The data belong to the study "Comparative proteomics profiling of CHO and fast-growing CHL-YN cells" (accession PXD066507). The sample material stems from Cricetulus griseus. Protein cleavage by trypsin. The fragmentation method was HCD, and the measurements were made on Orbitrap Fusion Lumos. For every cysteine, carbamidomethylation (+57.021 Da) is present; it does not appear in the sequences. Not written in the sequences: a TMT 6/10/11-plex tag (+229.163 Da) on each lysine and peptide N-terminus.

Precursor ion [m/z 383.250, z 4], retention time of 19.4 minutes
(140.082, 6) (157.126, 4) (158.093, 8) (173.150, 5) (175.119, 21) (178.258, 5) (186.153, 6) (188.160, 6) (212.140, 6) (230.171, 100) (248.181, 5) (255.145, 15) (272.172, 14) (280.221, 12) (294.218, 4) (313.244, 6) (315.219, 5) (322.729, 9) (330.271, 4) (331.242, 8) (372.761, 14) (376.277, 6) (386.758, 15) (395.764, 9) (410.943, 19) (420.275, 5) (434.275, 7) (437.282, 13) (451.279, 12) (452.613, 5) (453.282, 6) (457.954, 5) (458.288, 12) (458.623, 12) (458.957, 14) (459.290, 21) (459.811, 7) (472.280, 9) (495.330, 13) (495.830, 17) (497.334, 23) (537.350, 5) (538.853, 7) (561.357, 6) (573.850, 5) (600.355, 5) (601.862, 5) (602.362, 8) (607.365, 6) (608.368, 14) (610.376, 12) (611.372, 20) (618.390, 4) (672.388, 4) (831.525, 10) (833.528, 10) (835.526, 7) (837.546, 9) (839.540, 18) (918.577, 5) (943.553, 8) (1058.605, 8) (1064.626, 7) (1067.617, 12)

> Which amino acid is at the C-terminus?
It is arginine (R).

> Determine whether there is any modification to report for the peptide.
Negative.

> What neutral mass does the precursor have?
That works out to 1528.971 Da: (m/z − 1.00728) × 4.

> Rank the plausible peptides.
KGQEKPR (confidence 99%)

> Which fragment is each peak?
* 230.171 = cleaved tag
* 175.119 = y1
* 255.145 = y2-NH3
* 386.758 = b3++
* 272.172 = y2
* 451.279 = b4++
* 472.280 = y6++
* 322.729 = b2++
* 943.553 = y6
* 158.093 = y1-NH3
* 315.219 = y3++
* 420.275 = b5+++
* 294.218 = b1++

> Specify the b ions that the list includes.
b1, b2, b3, b4 and b5.